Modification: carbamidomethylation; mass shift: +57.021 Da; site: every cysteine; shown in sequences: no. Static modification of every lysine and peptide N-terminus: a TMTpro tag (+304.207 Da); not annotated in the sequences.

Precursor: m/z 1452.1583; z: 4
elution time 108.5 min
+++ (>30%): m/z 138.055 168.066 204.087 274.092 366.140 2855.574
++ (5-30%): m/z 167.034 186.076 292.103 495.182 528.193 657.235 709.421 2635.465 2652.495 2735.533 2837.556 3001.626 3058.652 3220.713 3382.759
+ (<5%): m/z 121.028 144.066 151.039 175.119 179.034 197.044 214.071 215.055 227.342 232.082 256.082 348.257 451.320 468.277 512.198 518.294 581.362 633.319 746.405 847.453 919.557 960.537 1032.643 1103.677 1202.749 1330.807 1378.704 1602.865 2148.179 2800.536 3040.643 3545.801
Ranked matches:
#1 YLQPLLAVQFTNLTLDTEIR with an N-glycan of about 3153 Da, composition not settled: 90%
Fragment ions: 175.119 y1; 518.294 y4; 633.319 y5; 746.405 y6; 847.453 y7; 960.537 y8; 468.277 b1; 581.362 b2; 709.421 b3; 919.557 b5; 1032.643 b6; 1103.677 b7; 1202.749 b8; 1330.807 b9; 138.055 ox HexNAc fragment; 144.066 ox HexNAc fragment; 168.066 ox HexNAc-2H2O; 186.076 ox HexNAc-H2O; 204.087 ox HexNAc; 274.092 ox NeuAc-H2O; 292.103 ox NeuAc; 366.140 ox HexHexNAc; 512.198 ox HexHexNAcFuc; 528.193 ox Hex2HexNAc; 657.235 ox HexHexNAcNeuAc; 2652.495 Y0; 2855.574 Y1; 3001.626 Y1+Fuc; 3058.652 Y2; 3220.713 Y3; 3382.759 Y4

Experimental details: The specimen is from Rattus norvegicus. Sample details: material: hippocampus; time: aged (70 weeks old at start); tmt mix: ethanol gavage and water gavage rats; fraction: 6. Enzyme: trypsin. MS instrument: Q Exactive HF.